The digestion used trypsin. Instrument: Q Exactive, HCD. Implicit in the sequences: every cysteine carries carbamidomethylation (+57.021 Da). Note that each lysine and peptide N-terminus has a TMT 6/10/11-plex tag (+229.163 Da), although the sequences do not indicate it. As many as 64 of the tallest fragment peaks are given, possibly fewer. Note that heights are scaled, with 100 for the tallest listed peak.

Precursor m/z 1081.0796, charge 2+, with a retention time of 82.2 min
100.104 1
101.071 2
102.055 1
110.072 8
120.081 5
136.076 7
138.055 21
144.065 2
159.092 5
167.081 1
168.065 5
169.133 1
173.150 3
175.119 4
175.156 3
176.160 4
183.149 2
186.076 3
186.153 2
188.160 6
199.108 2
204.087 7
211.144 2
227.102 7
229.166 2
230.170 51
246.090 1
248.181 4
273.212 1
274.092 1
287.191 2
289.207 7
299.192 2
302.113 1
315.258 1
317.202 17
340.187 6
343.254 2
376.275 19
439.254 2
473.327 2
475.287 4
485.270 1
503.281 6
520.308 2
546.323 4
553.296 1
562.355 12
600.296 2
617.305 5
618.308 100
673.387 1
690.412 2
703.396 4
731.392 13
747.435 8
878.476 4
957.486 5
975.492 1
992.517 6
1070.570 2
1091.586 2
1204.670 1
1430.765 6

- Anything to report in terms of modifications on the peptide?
  Negative.

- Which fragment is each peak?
  376.275 y1, 562.355 y2, 690.412 y3, 747.435 y4, 878.476 y5, 992.517 y6, 1091.586 y7, 1204.670 y8, 1430.765 y10, 317.202 b1, 503.281 b2, 618.308 b3, 731.392 b4, 957.486 b6, 1070.570 b7, 673.387 y3-NH3, 975.492 y6-NH3, 485.270 b2-H2O, 600.296 b3-H2O, 289.207 a1, 475.287 a2, 703.396 a4, 183.149 IP-CO internal, 199.108 PE-CO internal, 211.144 IP internal, 227.102 PE internal, 246.090 NM internal, 302.113 WD internal, 340.187 IPE internal, 439.254 PELV internal, 553.296 PELVN internal, 101.071 immonium Q, 102.055 immonium E, 159.092 immonium W, 230.170 intact tag

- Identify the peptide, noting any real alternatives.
  SWDIPELVNMGQWK, probability 0.99

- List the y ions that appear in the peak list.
  y1, y2, y3, y4, y5, y6, y7, y8 and y10.